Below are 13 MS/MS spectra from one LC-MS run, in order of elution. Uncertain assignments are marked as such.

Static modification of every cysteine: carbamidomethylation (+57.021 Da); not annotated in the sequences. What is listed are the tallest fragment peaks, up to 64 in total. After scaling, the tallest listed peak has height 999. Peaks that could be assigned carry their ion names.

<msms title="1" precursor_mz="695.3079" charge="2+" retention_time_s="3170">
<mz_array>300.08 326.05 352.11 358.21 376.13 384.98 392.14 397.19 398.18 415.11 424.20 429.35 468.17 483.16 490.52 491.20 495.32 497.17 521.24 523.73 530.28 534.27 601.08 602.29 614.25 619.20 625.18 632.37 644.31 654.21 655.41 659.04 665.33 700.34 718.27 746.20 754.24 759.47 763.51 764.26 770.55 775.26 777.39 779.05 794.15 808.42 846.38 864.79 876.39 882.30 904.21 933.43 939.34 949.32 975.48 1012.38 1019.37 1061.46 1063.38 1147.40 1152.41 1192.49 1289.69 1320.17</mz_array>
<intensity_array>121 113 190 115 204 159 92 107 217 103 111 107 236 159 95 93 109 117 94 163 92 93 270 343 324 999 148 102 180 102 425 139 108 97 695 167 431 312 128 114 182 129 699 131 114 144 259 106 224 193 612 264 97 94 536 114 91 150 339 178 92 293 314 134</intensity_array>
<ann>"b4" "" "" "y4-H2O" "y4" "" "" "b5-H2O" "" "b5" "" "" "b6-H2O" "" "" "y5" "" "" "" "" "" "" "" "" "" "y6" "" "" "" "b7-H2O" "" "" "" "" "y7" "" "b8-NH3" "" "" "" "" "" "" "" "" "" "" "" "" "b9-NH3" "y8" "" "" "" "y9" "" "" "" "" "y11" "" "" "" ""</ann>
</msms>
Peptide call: AGNGDAWVQDGN(+0.98)GK - 90%
Mass error: +4.0 ppm; Measured neutral mass: 1388.601 Da

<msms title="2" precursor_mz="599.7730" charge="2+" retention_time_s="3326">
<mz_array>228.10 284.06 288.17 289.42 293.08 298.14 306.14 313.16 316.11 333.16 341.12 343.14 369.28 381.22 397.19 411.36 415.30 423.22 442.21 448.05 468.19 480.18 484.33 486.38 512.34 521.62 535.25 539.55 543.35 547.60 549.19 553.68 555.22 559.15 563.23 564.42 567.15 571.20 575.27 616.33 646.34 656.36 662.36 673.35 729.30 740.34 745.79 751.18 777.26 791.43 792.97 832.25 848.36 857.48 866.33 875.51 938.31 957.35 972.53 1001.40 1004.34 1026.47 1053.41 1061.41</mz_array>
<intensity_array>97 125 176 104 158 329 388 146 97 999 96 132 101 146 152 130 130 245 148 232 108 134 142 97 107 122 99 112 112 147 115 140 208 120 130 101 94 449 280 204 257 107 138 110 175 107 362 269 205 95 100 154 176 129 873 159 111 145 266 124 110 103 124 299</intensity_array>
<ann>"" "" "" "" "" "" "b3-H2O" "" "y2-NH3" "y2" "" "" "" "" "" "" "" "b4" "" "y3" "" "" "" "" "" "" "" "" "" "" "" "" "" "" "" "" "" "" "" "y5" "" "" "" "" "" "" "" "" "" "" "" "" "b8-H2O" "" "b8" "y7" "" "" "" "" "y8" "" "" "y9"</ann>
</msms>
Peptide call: HGEVCPAN(+0.98)WK - 99%
Mass error: +6.5 ppm; Measured neutral mass: 1197.531 Da

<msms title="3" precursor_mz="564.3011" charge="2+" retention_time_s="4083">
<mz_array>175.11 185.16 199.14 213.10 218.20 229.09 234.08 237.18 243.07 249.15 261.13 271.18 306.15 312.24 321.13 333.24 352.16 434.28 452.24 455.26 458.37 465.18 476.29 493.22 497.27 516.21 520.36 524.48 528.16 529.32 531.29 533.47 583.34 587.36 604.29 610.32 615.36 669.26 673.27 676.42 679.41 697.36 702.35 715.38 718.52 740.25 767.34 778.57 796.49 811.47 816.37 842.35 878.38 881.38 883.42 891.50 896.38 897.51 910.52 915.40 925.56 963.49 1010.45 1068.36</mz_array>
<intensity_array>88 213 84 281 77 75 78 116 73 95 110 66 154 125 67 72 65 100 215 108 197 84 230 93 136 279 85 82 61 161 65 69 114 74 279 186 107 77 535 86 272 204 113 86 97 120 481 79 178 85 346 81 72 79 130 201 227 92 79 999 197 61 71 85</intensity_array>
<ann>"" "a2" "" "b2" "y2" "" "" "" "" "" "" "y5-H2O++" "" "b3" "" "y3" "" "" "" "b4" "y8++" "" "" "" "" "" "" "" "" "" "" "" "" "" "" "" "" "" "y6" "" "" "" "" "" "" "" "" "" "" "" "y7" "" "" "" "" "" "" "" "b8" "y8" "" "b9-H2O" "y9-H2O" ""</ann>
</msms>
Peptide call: VLVE(+14.02)NPEDAK - 85%
Mass error: +0.6 ppm; Measured neutral mass: 1126.588 Da

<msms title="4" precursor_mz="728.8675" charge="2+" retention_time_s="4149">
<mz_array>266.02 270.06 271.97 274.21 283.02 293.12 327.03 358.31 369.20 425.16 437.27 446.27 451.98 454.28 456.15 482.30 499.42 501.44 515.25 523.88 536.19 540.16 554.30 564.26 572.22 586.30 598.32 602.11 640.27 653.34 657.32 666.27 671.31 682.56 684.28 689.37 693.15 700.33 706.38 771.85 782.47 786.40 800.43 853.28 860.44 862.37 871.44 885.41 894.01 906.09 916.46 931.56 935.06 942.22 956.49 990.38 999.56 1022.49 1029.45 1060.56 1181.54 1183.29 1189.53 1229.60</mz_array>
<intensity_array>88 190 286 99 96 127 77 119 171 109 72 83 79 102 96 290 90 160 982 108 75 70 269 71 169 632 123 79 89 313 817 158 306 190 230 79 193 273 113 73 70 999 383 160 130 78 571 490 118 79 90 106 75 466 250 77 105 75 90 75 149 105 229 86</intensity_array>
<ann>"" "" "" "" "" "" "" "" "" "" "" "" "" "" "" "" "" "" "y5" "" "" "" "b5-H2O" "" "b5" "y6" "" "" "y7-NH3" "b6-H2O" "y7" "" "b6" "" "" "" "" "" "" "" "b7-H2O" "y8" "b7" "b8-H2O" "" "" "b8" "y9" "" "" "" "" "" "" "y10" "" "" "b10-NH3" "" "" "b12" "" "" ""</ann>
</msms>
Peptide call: EVEE(+14.02)AVEAAPAAEK - 55%; or EVE(+14.02)EAVEAAPAAEK - 20%; or E(+14.02)VEEAVEAAPAAEK - 15%
Localization is not certain.
Source protein: Small ribosomal subunit protein eS1 (CGC20_0740, E9BRS2); Measured neutral mass: 1455.720 Da

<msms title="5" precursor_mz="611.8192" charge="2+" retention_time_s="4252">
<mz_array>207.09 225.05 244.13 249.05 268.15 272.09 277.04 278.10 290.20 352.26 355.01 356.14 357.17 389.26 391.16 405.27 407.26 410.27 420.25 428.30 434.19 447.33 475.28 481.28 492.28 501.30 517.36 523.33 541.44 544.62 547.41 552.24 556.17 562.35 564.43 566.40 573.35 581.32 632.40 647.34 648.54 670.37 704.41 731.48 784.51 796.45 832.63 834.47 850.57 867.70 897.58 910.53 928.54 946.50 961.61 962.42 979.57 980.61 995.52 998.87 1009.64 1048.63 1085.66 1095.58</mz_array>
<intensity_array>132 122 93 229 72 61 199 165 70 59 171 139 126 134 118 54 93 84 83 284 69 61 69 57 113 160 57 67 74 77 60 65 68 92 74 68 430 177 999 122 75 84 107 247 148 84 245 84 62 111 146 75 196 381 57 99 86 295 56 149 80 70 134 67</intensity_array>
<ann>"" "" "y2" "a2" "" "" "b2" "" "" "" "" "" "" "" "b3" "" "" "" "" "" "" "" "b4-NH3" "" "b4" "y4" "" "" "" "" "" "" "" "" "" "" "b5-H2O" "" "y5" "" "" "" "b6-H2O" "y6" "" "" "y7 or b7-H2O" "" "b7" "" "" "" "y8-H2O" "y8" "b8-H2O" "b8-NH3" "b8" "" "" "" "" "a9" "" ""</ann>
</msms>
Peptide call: LYNTVMQQ(+0.98)PK - 60%; or LYNTVMQ(+0.98)QPK - 30%
Localization is not certain.
Measured neutral mass: 1221.624 Da

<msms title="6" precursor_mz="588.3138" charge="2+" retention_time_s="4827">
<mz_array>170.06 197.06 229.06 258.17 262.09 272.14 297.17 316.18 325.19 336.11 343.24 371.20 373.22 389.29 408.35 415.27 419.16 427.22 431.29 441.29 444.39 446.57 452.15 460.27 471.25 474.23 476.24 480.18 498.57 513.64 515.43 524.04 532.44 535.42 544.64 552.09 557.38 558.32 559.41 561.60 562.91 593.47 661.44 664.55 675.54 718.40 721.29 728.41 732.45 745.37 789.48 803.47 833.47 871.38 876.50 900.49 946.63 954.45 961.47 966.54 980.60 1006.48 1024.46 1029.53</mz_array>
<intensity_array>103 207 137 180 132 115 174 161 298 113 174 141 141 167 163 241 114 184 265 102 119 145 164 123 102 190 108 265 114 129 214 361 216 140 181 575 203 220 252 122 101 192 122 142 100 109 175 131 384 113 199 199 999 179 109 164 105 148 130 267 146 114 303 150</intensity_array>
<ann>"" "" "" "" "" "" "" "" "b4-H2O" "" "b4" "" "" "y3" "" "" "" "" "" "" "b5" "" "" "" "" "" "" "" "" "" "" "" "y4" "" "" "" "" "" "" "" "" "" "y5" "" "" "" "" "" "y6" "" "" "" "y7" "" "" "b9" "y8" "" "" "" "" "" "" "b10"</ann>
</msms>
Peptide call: AGTLTAEE(+14.02)LEK - 70%; or AGTLTAE(+14.02)ELEK - 10%; or AGTLTAEELE(+14.02)K - 10%
Localization is not certain.
Measured neutral mass: 1174.613 Da

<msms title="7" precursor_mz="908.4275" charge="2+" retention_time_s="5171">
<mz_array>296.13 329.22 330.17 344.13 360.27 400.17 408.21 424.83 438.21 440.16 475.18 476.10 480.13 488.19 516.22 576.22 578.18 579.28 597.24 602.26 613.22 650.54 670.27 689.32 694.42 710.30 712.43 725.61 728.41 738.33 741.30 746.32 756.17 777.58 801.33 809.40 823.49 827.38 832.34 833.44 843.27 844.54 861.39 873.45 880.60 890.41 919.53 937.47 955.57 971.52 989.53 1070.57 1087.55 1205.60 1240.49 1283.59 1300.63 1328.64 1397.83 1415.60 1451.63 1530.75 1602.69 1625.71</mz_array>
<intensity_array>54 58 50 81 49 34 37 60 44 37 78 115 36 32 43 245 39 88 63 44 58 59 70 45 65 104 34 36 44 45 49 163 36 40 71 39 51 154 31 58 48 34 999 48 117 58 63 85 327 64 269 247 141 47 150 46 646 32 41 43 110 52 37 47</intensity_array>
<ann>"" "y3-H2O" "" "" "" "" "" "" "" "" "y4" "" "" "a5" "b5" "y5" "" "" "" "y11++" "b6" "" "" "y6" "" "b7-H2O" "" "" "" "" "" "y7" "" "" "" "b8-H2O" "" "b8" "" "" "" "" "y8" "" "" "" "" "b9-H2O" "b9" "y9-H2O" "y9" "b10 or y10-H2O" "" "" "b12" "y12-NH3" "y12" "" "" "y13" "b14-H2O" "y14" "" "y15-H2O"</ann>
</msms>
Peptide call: ATLDDPDVQN(+0.98)GITQGDR - 99%
Mass error: +6.7 ppm; Source protein: Heat shock 70 kDa protein (CGC20_5105, A0A3S7WZX1); Measured neutral mass: 1814.840 Da

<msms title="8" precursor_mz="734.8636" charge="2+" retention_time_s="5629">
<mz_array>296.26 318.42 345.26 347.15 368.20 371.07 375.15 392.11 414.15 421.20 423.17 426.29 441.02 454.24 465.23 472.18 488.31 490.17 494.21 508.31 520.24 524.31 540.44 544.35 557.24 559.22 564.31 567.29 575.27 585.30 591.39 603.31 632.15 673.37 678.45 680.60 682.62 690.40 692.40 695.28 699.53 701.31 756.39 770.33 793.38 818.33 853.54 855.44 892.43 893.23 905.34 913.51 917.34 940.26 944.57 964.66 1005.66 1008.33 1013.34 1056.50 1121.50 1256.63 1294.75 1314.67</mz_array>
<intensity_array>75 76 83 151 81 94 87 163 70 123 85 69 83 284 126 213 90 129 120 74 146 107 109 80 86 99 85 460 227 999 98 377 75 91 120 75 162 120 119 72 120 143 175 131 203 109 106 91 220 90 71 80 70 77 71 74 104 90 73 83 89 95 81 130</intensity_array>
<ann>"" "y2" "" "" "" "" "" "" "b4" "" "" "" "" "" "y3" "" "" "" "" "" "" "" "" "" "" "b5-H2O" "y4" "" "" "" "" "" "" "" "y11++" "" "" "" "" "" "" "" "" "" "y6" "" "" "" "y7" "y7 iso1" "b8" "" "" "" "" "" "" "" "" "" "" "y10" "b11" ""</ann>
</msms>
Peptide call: IVNSYVNDVM(+15.99)E(+14.02)R - 40%
Measured neutral mass: 1467.713 Da

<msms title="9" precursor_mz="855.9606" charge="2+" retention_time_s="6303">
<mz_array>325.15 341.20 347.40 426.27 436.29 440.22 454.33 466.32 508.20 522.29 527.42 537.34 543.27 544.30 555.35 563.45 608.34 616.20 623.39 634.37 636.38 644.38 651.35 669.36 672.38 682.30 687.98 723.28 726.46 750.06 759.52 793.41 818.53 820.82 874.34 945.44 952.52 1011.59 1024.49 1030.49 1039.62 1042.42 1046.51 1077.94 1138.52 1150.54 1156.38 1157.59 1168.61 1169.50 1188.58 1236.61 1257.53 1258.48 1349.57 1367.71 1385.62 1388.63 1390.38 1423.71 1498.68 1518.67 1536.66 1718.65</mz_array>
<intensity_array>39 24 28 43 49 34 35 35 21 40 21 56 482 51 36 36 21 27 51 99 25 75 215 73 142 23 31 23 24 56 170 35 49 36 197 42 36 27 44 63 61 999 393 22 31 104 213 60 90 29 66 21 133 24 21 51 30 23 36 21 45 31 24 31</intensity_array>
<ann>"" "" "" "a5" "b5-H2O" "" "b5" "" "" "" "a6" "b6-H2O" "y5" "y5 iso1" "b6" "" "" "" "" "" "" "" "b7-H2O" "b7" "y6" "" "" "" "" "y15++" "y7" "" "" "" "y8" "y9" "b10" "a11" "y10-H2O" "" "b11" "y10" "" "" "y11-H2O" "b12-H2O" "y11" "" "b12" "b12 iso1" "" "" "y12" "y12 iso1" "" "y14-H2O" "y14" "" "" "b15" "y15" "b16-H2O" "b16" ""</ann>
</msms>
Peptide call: VLLGATNPADSQ(+0.98)PGTIR - 99%
Mass error: +6.9 ppm; Source protein: Nucleoside diphosphate kinase (CGC20_34850, A0A3S7X5X3); Measured neutral mass: 1709.907 Da

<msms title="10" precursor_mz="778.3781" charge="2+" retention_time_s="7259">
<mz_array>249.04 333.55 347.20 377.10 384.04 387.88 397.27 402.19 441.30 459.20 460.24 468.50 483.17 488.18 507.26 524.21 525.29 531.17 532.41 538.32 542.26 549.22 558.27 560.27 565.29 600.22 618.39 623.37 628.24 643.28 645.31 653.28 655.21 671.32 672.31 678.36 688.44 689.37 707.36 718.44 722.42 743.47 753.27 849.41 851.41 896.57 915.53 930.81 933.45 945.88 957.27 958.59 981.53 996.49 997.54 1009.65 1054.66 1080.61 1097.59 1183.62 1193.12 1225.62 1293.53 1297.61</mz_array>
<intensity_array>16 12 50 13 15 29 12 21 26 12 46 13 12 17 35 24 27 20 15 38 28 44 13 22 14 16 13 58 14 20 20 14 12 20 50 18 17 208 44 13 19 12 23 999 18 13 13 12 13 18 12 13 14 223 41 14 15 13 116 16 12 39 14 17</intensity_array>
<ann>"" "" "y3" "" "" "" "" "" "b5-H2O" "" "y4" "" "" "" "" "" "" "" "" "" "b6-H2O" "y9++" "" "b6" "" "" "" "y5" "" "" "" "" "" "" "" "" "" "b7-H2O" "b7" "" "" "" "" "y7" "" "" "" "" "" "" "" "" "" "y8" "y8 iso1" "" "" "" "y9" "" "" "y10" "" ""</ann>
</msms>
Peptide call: ASN(+0.98)GQTFPEYLTAR - 90%
Mass error: +6.6 ppm; Measured neutral mass: 1554.742 Da

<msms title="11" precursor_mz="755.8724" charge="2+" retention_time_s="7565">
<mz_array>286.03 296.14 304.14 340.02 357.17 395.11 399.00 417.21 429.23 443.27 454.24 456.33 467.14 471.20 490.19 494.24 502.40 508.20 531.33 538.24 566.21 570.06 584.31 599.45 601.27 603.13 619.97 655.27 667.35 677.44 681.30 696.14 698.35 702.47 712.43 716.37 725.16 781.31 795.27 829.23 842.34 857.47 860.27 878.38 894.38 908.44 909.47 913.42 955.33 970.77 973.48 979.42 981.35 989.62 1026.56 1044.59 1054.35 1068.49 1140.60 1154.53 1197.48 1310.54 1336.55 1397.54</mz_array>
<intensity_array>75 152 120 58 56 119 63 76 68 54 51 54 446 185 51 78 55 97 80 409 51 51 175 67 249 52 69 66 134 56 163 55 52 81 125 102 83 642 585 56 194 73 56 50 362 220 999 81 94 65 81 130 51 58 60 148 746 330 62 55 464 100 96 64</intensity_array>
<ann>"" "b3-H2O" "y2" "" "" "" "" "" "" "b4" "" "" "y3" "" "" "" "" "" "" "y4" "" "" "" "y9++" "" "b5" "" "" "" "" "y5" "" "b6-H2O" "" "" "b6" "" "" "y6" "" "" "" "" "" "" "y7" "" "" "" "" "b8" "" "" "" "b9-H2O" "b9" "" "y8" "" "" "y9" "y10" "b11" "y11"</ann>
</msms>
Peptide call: ISIECINE(+14.02)AYER - 85%
Mass error: +11.2 ppm; Source protein: Alcohol dehydrogenase GroES-like domain family protein (CGC20_18380, A0A3Q8IEG7); Measured neutral mass: 1509.730 Da

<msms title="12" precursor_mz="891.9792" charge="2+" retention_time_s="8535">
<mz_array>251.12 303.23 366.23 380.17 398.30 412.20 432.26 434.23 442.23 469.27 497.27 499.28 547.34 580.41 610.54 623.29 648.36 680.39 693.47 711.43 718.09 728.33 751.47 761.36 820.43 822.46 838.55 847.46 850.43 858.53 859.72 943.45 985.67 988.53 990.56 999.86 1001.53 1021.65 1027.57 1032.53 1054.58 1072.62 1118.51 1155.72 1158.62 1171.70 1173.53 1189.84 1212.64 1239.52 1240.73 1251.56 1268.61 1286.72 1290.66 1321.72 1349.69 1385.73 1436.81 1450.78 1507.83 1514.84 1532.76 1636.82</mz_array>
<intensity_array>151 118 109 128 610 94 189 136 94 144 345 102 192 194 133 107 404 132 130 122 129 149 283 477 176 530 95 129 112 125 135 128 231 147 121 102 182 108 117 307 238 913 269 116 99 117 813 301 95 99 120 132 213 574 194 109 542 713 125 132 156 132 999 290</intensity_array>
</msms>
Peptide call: not identified
Measured neutral mass: 1781.944 Da

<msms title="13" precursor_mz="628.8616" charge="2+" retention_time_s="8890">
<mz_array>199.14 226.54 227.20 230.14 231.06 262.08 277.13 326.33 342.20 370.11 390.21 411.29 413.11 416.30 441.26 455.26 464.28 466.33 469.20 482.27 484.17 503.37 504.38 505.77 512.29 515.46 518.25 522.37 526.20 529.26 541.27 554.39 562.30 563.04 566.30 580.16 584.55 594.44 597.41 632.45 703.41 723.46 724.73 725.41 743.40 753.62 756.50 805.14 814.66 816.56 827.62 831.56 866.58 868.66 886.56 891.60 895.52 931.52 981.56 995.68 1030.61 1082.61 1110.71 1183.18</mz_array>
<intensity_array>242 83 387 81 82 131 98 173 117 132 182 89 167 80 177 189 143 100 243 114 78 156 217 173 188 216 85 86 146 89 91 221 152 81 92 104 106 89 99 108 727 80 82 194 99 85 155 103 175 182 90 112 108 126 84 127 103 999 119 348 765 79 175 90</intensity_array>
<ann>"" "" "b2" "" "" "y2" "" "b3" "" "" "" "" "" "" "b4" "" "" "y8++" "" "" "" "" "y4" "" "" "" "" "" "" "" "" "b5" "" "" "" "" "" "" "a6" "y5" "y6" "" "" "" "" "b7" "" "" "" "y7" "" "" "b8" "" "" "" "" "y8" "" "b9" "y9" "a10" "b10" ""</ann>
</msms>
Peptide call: LLVDLAQLQ(+0.98)DK - 80%; or LLVDLAQ(+0.98)LQDK - 20%
Localization is not certain.
Source protein: T-complex protein 1 subunit alpha (CGC20_35015, A0A3Q8IJL9); Measured neutral mass: 1255.709 Da

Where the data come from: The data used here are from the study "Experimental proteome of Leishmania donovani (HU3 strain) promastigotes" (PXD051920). Sampled organism(s): Leishmania donovani. Sample details: strain: HU3; material: promastigote cells; time: mid-logarithmic growth phase; medium: RPMI with 10% fetal bovine serum and hemin. The proteins had been digested by trypsin. Data acquired on LTQ Orbitrap Velos. Low-resolution MS/MS; allow 0.5 m/z on fragment masses.